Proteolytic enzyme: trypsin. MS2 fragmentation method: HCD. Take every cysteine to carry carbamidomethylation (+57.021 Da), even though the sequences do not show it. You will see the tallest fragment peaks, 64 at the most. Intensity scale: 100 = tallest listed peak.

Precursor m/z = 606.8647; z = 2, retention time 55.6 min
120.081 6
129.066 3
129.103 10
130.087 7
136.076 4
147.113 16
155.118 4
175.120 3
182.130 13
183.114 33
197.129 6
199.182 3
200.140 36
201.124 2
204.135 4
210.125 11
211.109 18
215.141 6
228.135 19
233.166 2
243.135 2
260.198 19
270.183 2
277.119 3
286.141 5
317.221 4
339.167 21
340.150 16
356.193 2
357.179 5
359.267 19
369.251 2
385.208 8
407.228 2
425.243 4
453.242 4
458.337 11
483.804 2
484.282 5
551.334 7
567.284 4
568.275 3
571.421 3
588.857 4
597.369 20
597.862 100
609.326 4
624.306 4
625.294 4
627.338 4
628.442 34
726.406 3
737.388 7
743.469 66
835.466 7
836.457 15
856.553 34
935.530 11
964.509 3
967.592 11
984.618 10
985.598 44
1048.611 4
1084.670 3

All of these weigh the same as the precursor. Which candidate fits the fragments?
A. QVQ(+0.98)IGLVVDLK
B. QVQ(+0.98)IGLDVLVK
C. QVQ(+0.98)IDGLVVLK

Final answer: C, QVQ(+0.98)IDGLVVLK.

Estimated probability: 99%
Peak labels: 129.103 = y1-18, 130.087 = y1-17, 147.113 = y1, 200.140 = a2, 210.125 = b2-18, 211.109 = b2-17, 215.141 = internal-Q(+0.98)I-28, 228.135 = b2, 243.135 = internal-Q(+0.98)I, 260.198 = y2, 270.183 = internal-GLV, 286.141 = internal-IDG, 339.167 = b3-18, 340.150 = b3-17, 357.179 = b3, 359.267 = y3, 369.251 = internal-GLVV, 385.208 = internal-DGLV, 458.337 = y4, 567.284 = b5-18, 571.421 = y5, 597.862 = p-18^2+, 624.306 = b6-18, 628.442 = y6, 737.388 = b7-18, 743.469 = y7, 836.457 = b8-18, 856.553 = y8, 935.530 = b9-18, 967.592 = y9-18, 985.598 = y9, 1048.611 = b10-18, 1084.670 = y10